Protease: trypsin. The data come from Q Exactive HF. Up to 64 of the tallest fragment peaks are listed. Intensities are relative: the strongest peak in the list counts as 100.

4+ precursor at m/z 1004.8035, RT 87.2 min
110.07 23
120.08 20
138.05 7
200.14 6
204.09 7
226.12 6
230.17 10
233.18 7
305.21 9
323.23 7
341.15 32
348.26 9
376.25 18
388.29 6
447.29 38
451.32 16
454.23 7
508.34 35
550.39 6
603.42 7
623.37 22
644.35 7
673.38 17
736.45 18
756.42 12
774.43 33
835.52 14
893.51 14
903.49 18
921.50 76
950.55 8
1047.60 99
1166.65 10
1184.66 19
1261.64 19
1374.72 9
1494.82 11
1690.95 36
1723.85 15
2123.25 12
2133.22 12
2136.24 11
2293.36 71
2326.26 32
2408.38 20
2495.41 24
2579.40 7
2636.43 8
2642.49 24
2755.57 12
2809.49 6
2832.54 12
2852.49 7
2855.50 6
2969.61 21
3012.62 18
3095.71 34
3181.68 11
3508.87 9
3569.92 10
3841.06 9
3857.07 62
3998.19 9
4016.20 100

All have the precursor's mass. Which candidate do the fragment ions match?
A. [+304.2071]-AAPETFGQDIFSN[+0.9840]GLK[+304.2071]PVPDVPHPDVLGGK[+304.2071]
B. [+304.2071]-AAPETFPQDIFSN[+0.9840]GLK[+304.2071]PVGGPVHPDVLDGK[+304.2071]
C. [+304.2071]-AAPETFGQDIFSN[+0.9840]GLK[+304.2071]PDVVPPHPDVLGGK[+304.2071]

Choice B ([+304.2071]-AAPETFPQDIFSN[+0.9840]GLK[+304.2071]PVGGPVHPDVLDGK[+304.2071]).

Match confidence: probable
Interpreted peaks: 451.32: y1; 508.34: y2; 623.37: y3; 736.45: y4; 835.52: y5; 950.55: y6; 1047.60: y7; 1184.66: y8; 1494.82: y12; 1690.95: y14; 2123.25: y15; 2293.36: y17; 2408.38: y18; 2495.41: y19; 2642.49: y20; 2755.57: y21; 3095.71: y24; 3569.92: y28; 376.25: b1; 447.29: b2; 673.38: b4; 774.43: b5; 921.50: b6; 1261.64: b9; 1374.72: b10; 1723.85: b13; 2326.26: b16; 2579.40: b19; 2636.43: b20; 2832.54: b22; 2969.61: b23; 3181.68: b25; 3508.87: b28; 1166.65: y8-H2O; 756.42: b5-H2O; 903.49: b6-H2O; 348.26: a1; 893.51: a6; 4016.20: precursor; 226.12: int(PQ); 341.15: int(PQD); 454.23: int(PQDI); 603.42: int(GLK[+304.2071]); 110.07: imm. H; 120.08: imm. F; 305.21: tag ion